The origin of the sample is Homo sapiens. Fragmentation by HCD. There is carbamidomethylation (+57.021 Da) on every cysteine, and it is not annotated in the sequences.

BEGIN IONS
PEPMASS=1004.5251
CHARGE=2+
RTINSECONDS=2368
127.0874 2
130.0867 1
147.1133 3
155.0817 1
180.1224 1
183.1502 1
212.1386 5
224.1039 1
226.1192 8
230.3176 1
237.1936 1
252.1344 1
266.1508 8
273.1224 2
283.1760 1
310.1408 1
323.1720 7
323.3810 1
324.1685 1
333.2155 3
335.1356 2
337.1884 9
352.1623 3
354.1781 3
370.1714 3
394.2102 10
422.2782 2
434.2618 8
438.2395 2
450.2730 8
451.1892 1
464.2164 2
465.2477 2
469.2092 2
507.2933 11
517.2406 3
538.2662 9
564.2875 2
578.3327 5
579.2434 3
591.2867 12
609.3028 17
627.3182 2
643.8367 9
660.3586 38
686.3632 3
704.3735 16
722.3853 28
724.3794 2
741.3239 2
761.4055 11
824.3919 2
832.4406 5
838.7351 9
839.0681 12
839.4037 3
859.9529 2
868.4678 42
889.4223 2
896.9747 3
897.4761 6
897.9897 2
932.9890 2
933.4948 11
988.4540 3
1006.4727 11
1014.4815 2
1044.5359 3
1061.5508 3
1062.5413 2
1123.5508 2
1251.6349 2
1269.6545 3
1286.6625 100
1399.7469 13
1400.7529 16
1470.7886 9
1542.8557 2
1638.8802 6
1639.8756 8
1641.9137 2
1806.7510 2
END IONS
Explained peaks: y1 +K 147.1133 | y3 +SV 333.2155 | y4 +T 434.2618 | y6 +PE 660.3586 | y7 +T 761.4055 | y8 +A 832.4406 | y9 +T 933.4948 | y10 +Q 1061.5508 | y12 +PQ 1286.6625 | y12^2 643.8367 | y13 +L 1399.7469 | y14 +A 1470.7886 | y16 +PA 1638.8802 | y17^2 +P 868.4678 | y18^2 +G 896.9747 | b4 273.1224 | b5 +P 370.1714 | b7 +PA 538.2662 | b8 +A 609.3028 | b9 +L 722.3853 | y1-NH3 130.0867 | y10-NH3 1044.5359 | y12-NH3 1269.6545 | y17-NH3^2 859.9529 | b5-H2O 352.1623 | b8-H2O 591.2867 | b9-H2O 704.3735 | internal GP-CO 127.0874 | internal GP 155.0817 | internal PQ 226.1192 | internal GPP 252.1344 | internal PPA 266.1508 | internal AGPP 323.1720 | internal PPAA 337.1884 | internal PQQ 354.1781 | internal PPAAL 450.2730 | internal PAALPQ 578.3327 | y13 13C 1400.7529 | y16 13C 1639.8756
Suggested sequence: GSAGPPAALPQQTATPETSVK
Probability: 0.99
Elemental formula: C86H142N24O31
Precursor mass error: +4.2 ppm
Cleavages seen: 14 of 20
Source protein: Myosin light chain kinase 2, skeletal/cardiac muscle (MYLK2, Q9H1R3)
Order taken from the database: G1-A3, P6-A7, P10-Q11, P16-E17, S19-V20